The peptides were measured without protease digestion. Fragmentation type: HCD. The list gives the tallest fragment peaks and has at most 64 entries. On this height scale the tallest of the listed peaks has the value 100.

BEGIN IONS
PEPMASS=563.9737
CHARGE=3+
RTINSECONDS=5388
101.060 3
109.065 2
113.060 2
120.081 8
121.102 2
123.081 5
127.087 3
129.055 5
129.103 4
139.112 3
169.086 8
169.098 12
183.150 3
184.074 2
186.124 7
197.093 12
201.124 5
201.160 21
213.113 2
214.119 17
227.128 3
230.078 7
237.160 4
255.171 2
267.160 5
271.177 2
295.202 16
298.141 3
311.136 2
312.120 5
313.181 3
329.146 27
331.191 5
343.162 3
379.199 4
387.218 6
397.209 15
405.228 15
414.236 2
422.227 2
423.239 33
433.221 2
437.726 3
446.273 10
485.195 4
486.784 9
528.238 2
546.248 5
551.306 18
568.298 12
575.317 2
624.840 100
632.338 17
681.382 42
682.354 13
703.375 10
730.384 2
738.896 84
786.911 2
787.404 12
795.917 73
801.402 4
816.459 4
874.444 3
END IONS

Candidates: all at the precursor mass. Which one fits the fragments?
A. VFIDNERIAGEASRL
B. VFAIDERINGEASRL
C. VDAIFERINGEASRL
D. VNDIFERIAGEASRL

D, namely VNDIFERIAGEASRL. Looking at matched b and y ions, we get 10 for A, 4 for B, 4 for C and 15 for D.

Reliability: 0.99
Annotation: 624.840 is y(11)^2+; 738.896 is y(13)^2+; 795.917 is y(14)^2+; 681.382 is y(12)^2+; 329.146 is b(3); 551.306 is y(10)^2+; 214.119 is b(2); 632.338 is y(6); 197.093 is b(2)-17; 787.404 is y(14)-17^2+; 703.375 is y(7); 446.273 is y(4); 486.784 is y(9)^2+; 120.081 is immonium F; 230.078 is int(ND); 186.124 is a(2); 312.120 is b(3)-17; 816.459 is y(8); 437.726 is b(7)^2+; 343.162 is int(NDI); 874.444 is b(7); 786.911 is y(14)-18^2+; 433.221 is int(FER); 730.384 is y(13)-17^2+; 271.177 is y(2)-17; 575.317 is y(5); 311.136 is b(3)-18